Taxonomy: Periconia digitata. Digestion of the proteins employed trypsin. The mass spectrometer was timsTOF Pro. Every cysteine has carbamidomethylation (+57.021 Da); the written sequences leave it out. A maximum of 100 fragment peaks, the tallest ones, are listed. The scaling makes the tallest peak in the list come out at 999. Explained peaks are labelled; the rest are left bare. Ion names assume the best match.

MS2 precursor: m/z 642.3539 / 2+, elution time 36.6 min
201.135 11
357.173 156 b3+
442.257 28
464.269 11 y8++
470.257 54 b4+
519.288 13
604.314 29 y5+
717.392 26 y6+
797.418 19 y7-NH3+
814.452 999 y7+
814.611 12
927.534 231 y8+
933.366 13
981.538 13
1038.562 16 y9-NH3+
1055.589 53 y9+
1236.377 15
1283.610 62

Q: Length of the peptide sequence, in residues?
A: Its length is 11 residues.

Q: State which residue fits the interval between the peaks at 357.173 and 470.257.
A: Gap of 113.084 observed, consistent with residue mass 113.084 for leucine or isoleucine (L/I).

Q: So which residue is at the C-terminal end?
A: Arginine, written R.

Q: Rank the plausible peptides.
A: DLQLPLNPAFR (0.99)

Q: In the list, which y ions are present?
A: y5, y6, y7, y8 and y9.

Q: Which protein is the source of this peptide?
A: RRM domain-containing protein (PDIGIT_LOCUS13656, A0A9W4UQZ1), residues 199 to 209.